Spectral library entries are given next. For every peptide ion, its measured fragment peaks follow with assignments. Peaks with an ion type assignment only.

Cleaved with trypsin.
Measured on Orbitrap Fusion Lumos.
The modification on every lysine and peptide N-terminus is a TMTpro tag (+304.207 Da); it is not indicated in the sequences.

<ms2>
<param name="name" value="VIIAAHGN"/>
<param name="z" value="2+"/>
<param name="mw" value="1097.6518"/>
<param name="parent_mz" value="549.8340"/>
<peak_mz>110.071 181.108 195.088 209.103 266.125 280.140 305.215 309.131 310.115 327.141 376.288 398.178 404.283 455.295 469.215 483.806 489.374 517.367 540.825 541.320 582.300 602.457 630.452 673.494 695.382 701.488 744.531 772.525</peak_mz>
<h>86 4 13 8 3 4 4 4 6 41 11 8 44 12 7 13 3 56 3 8 4 5 61 3 2 98 5 100</h>
<assignment>"H immonium" "int. AH-28" "int. HG" "int. AH" "int. AHG" "int. AAH" "cleaved tag" "y(3)-18" "y(3)-17" "y(3)" "a(1)" "y(4)" "b(1)" "b(6)(2+)" "y(5)" "b(7)(2+)" "a(2)" "b(2)" "parent-18(2+)" "parent-17(2+)" "y(6)" "a(3)" "b(3)" "a(4)" "y(7)" "b(4)" "a(5)" "b(5)"</assignment>
</ms2>
Reliability: 0.99

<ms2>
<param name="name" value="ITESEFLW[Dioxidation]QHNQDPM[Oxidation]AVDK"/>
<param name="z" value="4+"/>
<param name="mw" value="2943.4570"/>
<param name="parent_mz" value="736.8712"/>
<peak_mz>120.081 217.082 245.095 252.109 305.213 316.132 390.304 418.298 451.320 458.775 490.773 495.194 519.347 566.346 648.388 665.416 717.413 804.402 861.423 864.462 925.457 973.964 974.455 982.967 1011.530 1032.002 1105.018 1124.615 1342.684 1470.740</peak_mz>
<h>13 2 16 2 6 10 4 14 36 7 12 9 5 100 12 25 7 9 18 40 16 10 22 90 20 3 6 10 6 6</h>
<assignment>"F immonium" "int. ES" "int. PM[Oxidation]" "int. HN" "cleaved tag" "int. PM[Oxidation]A" "a(1)" "b(1)" "y(1)" "y(6)-64(2+)" "y(6)(2+)" "int. HNQD" "b(2)" "y(2)" "b(3)" "y(3)" "b(4)-18" "b(10)(2+)" "b(11)(2+)" "b(5)" "b(12)(2+)" "b(13)-18(2+)" "b(13)-17(2+)" "b(13)(2+)" "b(6)" "y(14)-18(2+)" "b(15)(2+)" "b(7)" "b(8)" "b(9)"</assignment>
</ms2>
Reliability: 0.85